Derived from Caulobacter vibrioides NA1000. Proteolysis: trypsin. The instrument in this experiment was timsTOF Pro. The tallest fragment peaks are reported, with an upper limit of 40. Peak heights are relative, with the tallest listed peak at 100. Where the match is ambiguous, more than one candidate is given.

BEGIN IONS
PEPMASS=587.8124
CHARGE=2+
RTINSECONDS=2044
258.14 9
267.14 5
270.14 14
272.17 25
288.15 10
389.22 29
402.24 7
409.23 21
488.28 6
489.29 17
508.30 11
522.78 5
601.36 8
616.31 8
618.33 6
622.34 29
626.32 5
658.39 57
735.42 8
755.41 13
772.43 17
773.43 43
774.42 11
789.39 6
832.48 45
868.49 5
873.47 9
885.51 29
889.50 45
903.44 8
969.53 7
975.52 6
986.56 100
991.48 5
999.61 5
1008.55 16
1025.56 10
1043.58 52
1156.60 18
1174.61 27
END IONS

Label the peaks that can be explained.
986.56 (y9), 1043.58 (y10), 832.48 (y7), 889.50 (y8), 622.34 (y5), 1174.61 (prec), 272.17 (y2), 409.23 (y3), 508.30 (y4), 903.44 (b9), 735.42 (y6), 969.53 (y9-NH3)

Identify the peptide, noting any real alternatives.
MGPGPINVHPR (99%)
Apparently also in the isolation window: SSLINGLVNQK/2 at m/z 586.84, with 288.15 (b3), 389.22 (y3), 488.28 (y4), 601.36 (y5), 658.39 (y6), 772.43 (y7), 885.51 (y8)